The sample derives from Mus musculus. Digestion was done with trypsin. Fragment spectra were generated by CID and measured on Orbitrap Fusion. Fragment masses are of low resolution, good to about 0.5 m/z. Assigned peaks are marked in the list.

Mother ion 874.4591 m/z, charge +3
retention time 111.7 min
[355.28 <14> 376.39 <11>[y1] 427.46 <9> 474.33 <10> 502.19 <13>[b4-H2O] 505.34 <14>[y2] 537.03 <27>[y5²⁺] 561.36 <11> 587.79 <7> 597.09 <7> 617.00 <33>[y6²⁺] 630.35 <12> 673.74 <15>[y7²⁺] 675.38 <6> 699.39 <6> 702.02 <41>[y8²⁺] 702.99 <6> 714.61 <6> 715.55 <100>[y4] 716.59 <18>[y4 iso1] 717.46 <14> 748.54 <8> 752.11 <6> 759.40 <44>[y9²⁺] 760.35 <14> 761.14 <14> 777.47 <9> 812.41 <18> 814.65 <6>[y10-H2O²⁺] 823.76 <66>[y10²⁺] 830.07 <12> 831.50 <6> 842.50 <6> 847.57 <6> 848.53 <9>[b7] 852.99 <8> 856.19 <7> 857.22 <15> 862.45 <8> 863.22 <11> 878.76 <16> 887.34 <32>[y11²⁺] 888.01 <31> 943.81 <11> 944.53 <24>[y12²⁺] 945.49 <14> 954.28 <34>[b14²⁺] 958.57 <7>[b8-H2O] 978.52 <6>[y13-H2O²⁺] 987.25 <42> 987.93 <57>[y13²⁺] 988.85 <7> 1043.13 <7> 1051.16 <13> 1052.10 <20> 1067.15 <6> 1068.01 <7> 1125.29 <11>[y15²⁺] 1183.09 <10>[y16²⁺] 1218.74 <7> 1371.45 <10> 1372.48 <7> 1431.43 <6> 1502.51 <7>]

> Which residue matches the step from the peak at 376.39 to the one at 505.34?
The interval measures 128.95 and matches glutamate (E), residue mass 129.04.

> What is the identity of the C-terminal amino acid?
K = lysine.

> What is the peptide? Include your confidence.
EQDFQSLQQDGLC[+57.0215]K[+229.1629]PLEK[+229.1629] [0.99]

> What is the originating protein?
DNA segment, Chr 17, human D6S56E 5 (D17H6S56E-5, A0ABJ3HKP8), residues 525 to 542.

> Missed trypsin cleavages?
Zero.

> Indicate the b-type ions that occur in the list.
b7 and b14.